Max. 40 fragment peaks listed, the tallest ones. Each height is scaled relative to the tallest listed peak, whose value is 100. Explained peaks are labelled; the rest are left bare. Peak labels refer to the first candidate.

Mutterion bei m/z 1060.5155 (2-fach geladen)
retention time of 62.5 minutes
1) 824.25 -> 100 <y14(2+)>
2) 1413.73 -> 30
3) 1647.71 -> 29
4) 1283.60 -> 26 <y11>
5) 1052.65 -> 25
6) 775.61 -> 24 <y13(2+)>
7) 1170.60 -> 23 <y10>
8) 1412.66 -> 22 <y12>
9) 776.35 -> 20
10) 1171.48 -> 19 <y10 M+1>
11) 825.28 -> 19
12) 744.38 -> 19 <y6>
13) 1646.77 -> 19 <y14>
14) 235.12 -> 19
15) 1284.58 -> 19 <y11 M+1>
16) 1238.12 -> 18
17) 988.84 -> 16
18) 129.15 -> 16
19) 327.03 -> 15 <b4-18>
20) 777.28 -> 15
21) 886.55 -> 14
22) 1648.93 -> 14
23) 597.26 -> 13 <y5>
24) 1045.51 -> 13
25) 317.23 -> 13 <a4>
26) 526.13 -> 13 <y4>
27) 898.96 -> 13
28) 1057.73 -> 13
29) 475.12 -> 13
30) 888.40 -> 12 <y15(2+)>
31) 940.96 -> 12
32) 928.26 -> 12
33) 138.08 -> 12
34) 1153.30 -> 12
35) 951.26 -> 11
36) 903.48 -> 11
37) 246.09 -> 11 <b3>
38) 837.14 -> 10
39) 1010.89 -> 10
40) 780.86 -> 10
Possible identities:
  SGTVEPHELNQAIFAMGYR [confident, 99%]
Chemical formula: C93H142N26O29S; Monoisotopic mass: 2119.0157 Da; Mass error: +0.4 ppm; Explained intensity: 48%; Bond coverage: 10 of 18; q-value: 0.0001

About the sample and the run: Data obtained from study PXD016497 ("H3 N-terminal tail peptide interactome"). Source organism: Xenopus laevis. Experimental condition: material: egg extract; extract: biotinylated H3.3 N-terminal tail peptide pull-down, streptavidin beads. Digestion enzyme: trypsin. Note that the data were acquired on Orbitrap Fusion with HCD fragmentation. Fragment masses are of low resolution, good to about 0.5 m/z.